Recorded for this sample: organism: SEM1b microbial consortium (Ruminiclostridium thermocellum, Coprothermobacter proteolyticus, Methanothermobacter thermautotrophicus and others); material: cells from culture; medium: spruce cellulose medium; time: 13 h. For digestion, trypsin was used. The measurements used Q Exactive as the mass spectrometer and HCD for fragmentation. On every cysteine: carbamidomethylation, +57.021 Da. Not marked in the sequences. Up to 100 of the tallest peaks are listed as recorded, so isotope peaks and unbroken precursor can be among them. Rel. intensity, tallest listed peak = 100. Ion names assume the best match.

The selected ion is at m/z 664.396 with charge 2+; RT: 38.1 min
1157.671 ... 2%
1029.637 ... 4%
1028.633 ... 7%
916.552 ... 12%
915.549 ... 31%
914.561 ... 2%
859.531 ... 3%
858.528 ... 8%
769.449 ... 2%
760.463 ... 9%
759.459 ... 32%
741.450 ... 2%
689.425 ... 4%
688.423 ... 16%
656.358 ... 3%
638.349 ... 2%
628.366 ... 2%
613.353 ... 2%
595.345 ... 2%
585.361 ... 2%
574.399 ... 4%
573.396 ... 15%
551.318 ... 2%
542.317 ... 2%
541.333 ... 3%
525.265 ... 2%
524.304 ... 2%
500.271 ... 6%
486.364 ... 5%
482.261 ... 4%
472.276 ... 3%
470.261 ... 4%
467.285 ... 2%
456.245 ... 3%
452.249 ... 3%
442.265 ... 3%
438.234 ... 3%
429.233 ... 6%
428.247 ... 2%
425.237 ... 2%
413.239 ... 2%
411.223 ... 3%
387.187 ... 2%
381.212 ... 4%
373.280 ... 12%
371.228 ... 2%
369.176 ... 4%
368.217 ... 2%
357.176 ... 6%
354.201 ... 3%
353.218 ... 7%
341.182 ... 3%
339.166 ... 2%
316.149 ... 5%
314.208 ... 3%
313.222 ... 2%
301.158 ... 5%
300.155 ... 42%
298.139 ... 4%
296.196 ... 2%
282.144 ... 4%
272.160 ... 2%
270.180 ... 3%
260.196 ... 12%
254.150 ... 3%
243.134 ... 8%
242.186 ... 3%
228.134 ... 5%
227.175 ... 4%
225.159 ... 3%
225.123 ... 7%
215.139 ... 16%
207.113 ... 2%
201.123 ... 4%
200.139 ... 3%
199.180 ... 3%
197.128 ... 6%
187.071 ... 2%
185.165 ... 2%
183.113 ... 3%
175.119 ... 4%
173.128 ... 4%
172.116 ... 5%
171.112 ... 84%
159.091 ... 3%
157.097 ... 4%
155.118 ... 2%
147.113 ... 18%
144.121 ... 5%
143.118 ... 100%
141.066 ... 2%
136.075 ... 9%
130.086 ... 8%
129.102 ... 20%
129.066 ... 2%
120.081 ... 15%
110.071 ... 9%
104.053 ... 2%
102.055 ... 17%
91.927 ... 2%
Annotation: 147.113 y(1), 260.196 y(2), 373.280 y(3), 486.364 y(4), 573.396 y(5), 688.423 y(6), 759.459 y(7), 858.528 y(8), 915.549 y(9), 1028.633 y(10), 1157.671 y(11), 171.112 b(2), 300.155 b(3), 413.239 b(4), 470.261 b(5), 129.102 y(1)-H2O, 130.086 y(1)-NH3, 242.186 y(2)-H2O, 741.450 y(7)-H2O, 371.228 y(7)-H2O 2+, 282.144 b(3)-H2O, 452.249 b(5)-H2O, 551.318 b(6)-H2O, 143.118 a(2), 272.160 a(3), 442.265 a(5), 157.097 int GV, 173.128 int SI-CO, 183.113 int SI-H2O, 187.071 int AN[Deamidated], 199.180 int IL-CO, 201.123 int SI, 215.139 int IE-CO, 225.123 int IE-H2O, 227.175 int IL, 228.134 int GVA, 243.134 int IE, 270.180 int LGV, 296.196 int SIL-H2O, 298.139 int N[Deamidated]SI-H2O, 314.208 int SIL, 316.149 int N[Deamidated]SI, 387.187 int AN[Deamidated]SI, 429.233 int N[Deamidated]SIL, 102.055 imm(E), 144.121 a(2) isotope, 172.116 b(2) isotope, 301.158 b(3) isotope, 574.399 y(5) isotope, 689.425 y(6) isotope, 760.463 y(7) isotope, 859.531 y(8) isotope, 916.552 y(9) isotope, 1029.637 y(10) isotope
Leading candidate: GIELGVAN[Deamidated]SILIK
Probability: 0.99
Mods: deamidation on N8
Source protein: Enolase (eno, A3DBQ5)
Protein positions: 329-341
Taxon: Acetivibrio thermocellus
Precursor neutral mass: 1326.777 Da
Order taken from the database: G1-I2